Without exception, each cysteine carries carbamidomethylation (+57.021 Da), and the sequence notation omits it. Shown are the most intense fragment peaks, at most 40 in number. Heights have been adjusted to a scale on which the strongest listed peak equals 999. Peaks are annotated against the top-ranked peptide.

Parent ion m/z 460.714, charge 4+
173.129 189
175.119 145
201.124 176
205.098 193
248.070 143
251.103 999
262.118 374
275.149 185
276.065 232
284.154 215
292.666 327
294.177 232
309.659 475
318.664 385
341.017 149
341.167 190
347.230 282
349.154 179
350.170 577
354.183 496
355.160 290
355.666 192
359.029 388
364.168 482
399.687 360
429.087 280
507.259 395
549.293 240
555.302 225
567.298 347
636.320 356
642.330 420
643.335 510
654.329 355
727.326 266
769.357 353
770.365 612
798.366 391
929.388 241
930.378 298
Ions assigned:
y3 347.230
y4 507.259
y5 654.329
y6 769.357
y7 929.388
b5 567.298
b5^2+ 284.154
b6 727.326
b6^2+ 364.168
b7 798.366
b7^2+ 399.687
y5-H2O 636.320
y5-H2O^2+ 318.664
b5-H2O 549.293
b5-H2O^2+ 275.149
b6-H2O^2+ 355.160
Proposed peptide: RHTATCALCDFCSLK
Estimated confidence: 99%
PTMs: only the fixed ones; Formula: C75H122N24O24S3; Bonds covered: 8 of 14

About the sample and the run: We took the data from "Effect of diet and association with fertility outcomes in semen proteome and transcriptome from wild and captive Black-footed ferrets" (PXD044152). Species of origin: Mustela nigripes. Recorded for this sample: material: semen (pooled by diet group); method: C18 nanoLC 60 min, Orbitrap Exploris 480, data-dependent acquisition. The peptides result from digestion with trypsin.